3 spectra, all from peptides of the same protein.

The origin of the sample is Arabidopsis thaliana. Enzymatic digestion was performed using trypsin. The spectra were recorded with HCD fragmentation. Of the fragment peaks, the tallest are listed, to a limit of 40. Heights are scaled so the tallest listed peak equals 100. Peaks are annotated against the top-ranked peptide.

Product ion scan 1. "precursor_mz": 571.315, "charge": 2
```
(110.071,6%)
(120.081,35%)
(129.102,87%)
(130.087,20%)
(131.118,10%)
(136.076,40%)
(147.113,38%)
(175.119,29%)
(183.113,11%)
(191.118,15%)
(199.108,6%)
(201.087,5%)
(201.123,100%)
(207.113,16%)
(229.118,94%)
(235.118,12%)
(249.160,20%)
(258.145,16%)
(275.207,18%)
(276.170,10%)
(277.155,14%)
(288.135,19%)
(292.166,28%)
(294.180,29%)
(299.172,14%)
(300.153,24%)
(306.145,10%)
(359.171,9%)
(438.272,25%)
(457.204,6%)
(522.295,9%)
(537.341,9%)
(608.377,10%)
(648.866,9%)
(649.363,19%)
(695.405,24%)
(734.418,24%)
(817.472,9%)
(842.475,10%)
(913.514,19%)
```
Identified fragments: y1 (147.113); y2 (275.207); y3 (438.272); y4 (537.341); y5 (608.377); y6 (695.405); y7 (842.475); y8 (913.514); b2 (229.118); b3 (300.153); y1-H2O (129.102); y1-NH3 (130.087); a2 (201.123); int EA (201.087); int SAV (258.145); int AFS-H2O (288.135); int YK (292.166); int AFS (306.145); imm(F) (120.081); imm(Y) (136.076)
Suggested sequence: VEAFSAVYKK, secure

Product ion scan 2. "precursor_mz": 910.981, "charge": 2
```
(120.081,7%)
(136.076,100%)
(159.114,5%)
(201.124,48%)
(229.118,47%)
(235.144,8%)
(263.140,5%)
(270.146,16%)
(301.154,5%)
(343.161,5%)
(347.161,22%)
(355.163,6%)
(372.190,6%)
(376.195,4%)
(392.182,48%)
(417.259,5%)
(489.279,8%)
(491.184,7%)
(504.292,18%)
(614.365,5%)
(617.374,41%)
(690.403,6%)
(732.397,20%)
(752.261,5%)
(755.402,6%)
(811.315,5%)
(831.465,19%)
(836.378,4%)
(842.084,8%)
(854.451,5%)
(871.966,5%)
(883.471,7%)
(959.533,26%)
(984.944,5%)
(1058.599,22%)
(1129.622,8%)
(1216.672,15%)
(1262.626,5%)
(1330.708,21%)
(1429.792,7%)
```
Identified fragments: y4 (417.259); y5 (504.292); y6 (617.374); y7 (732.397); y8 (831.465); y9 (959.533); y10 (1058.599); y11 (1129.622); y12 (1216.672); y13 (1330.708); y14 (1429.792); b2 (229.118); b3 (392.182); a2 (201.124); int YV-CO (235.144); int YV (263.140); int VNS (301.154); int QVD (343.161); int VNSA (372.190); imm(Y) (136.076)
Suggested sequence: DLYVNSAVQVDISGGRK, secure

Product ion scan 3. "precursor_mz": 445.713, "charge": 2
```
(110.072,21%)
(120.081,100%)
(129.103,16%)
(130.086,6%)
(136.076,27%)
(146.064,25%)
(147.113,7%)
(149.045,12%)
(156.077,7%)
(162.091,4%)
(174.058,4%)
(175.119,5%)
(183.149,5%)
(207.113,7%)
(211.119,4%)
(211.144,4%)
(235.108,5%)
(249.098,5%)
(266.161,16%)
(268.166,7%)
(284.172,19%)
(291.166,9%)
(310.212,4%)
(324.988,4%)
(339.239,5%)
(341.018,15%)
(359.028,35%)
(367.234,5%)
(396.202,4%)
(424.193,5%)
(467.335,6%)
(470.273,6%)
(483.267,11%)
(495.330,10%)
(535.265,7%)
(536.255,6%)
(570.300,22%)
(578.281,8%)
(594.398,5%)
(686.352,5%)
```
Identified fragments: y1 (147.113); y2 (284.172); y4 (483.267); y5 (570.300); b1 (174.058); y1-H2O (129.103); y1-NH3 (130.086); y2-H2O (266.161); a1 (146.064); int FS-CO (207.113); int FS (235.108); int SAQH (424.193); imm(H) (110.072); imm(F) (120.081)
Suggested sequence: [Acetyl]-MFSAQHK, secure
Apparently also in the isolation window: KGPLVVYGTEGSK (3+), giving y3 (291.166); b5 (495.330); y6 (578.281); b6 (594.398)

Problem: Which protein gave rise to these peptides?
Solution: Small ribosomal subunit protein eS7z (RPS7A, Q9C514).

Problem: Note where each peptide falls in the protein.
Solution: MFSAQHK (1-7), DLYVNSAVQVDISGGRK (43-59), VEAFSAVYKK (167-176).

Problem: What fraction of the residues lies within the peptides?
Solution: 18% (34 of 191 residues).